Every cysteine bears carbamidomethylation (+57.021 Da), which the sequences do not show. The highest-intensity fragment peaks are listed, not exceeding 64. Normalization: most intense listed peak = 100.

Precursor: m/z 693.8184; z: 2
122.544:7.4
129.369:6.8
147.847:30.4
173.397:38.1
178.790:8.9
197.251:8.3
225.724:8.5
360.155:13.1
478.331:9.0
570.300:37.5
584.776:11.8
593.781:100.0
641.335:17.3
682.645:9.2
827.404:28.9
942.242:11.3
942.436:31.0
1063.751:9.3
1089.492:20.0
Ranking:
1. EAPFDGEAPSNPR [confident, 99%]
PTMs: none
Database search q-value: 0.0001
Taxon: Ferrimicrobium acidiphilum
Neutral mass: 1385.622 Da
Stretches of unproven order: E1-A2, G6-E7, P9-R13
Fragment ions: {"360.155": "internal PFD", "570.300": "y5", "584.776": "y11-H2O++", "593.781": "y11++", "641.335": "y6", "827.404": "y8", "942.436": "y9", "1089.492": "y10"}

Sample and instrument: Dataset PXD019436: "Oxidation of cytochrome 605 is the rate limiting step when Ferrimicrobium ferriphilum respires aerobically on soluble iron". Organism(s): Ferrimicrobium acidiphilum DSM 19497. The sample: run type: fraction series; strain: DSM 19497; material: cells; fraction: basic reverse phase fraction 02. Enzymatic digestion was performed using trypsin. Peptides were fragmented with HCD and the spectra were recorded on Orbitrap Fusion.